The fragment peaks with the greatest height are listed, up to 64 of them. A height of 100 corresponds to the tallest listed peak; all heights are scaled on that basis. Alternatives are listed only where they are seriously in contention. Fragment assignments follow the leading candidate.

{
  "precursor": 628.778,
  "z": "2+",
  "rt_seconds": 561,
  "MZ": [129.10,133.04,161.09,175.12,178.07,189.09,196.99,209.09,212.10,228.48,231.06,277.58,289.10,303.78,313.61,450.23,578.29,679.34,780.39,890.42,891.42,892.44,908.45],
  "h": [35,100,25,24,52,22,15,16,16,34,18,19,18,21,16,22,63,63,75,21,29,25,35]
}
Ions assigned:
| m/z | ion |
|---|---|
| 175.12 | y1 +R |
| 450.23 | y4 +SST |
| 578.29 | y6 +GA |
| 679.34 | y7 +T |
| 780.39 | y8 +T |
| 908.45 | y9 +Q |
| 189.09 | b2 +TS |
| 891.42 | y9-NH3 |
| 161.09 | a2 |
| 289.10 | C(+57.02)Q internal |
| 133.04 | Imm-C(cam) |
Assignment: TSC(+57.02)QTTGASSTR, very high
Modified residues: carbamidomethylation on C3; Chemical formula: C46H81N17O22S; Calculated mass: 1255.5463 Da; Intensity explained: 62%; Bond coverage: 7 of 11; Source protein: Crossveinless (cv, Q9W494); Residues: 182-193; Taxon: Drosophila melanogaster

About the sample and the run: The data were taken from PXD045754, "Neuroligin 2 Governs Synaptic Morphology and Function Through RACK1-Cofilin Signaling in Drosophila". Organism(s): Drosophila melanogaster. The sample: extract: affinity pull-down. The protease used was trypsin. Fragmentation: HCD; instrument: Q Exactive.